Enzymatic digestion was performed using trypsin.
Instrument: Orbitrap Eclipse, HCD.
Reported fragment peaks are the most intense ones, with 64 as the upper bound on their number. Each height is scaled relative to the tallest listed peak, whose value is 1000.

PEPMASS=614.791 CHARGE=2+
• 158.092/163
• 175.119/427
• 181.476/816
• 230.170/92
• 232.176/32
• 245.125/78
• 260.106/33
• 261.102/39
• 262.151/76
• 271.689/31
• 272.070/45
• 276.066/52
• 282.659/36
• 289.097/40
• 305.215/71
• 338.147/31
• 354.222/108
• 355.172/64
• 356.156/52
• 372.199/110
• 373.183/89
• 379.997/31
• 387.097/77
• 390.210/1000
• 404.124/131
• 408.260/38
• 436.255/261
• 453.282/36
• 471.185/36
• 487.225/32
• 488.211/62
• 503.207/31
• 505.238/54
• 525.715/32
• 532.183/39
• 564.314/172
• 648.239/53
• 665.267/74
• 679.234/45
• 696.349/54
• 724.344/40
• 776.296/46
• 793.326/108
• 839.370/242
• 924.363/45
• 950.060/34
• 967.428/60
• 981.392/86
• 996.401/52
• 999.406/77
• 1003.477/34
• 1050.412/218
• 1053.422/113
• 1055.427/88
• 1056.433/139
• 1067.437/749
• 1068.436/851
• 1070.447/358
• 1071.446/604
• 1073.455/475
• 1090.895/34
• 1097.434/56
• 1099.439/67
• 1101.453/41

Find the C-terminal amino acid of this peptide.
Arginine [R].

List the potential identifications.
#1 [+304.2071]-MQC[+57.0215]DQSR: firm, 99%

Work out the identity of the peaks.
y1-NH3 (158.09), y1 (175.12), y2-NH3 (245.13), y2 (262.15), whole tag (305.22), y3-H2O (372.20), y3-NH3 (373.18), y3 (390.21), internal-QC[+57.0215]D (404.12), a1 (408.26), b1 (436.26), y4-H2O (487.23), y4-NH3 (488.21), y4 (505.24), internal-QC[+57.0215]DQ (532.18), b2 (564.31), y5-NH3 (648.24), y5 (665.27), a3 (696.35), b3 (724.34), y6-NH3 (776.30), y6 (793.33), b4 (839.37), b5 (967.43)

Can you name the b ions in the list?
b1, b2, b3, b4 and b5.